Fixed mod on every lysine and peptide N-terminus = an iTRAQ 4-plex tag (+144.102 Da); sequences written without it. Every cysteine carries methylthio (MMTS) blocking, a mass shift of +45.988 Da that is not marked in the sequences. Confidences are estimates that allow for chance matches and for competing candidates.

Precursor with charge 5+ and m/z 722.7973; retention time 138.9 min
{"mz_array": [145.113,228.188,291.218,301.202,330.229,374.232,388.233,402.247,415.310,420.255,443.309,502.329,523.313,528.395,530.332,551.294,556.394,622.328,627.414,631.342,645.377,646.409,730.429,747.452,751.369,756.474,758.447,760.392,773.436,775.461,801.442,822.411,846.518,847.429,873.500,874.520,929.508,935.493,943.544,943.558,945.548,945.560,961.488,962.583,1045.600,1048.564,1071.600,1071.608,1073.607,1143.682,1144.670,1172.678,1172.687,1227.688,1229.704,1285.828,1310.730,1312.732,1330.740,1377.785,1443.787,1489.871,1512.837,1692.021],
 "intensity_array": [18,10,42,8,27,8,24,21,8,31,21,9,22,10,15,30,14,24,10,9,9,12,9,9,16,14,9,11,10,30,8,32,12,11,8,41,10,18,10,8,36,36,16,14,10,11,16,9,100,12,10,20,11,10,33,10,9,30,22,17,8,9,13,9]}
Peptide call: TQKEVAQVGTISANSDDSIGKIIAEAMEK - 0.99
Formula: C143[13C]12H265N39[15N]4O52S
Calculated monoisotopic mass: 3608.9418 Da
Precursor error: +2.3 ppm
Share of listed intensity explained: 59%
Protein's organism: Acidithiobacillus ferrooxidans
Precursor neutral mass: 3608.950 Da
Explained peaks: y1 291.22, b4^2+ 388.23, y2-18 402.25, y2 420.26, int IGK 443.31, y3 551.29, int IGKI 556.39, y4 622.33, b3 646.41, a4 747.45, y5 751.37, b4 775.46, b13^2+ 801.44, y6 822.41, a5 846.52, b5 874.52, y7 935.49, b6 945.56, y8 1048.56, b7 1073.61, b8 1172.69, b9 1229.70, b10-18 1312.73, b10 1330.74, y10 1377.79, b12-18 1512.84

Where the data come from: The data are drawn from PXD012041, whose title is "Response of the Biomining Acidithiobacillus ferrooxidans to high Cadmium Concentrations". The sample material stems from Acidithiobacillus ferrooxidans ATCC 53993. Digest: trypsin. Source instrument: TripleTOF 5600.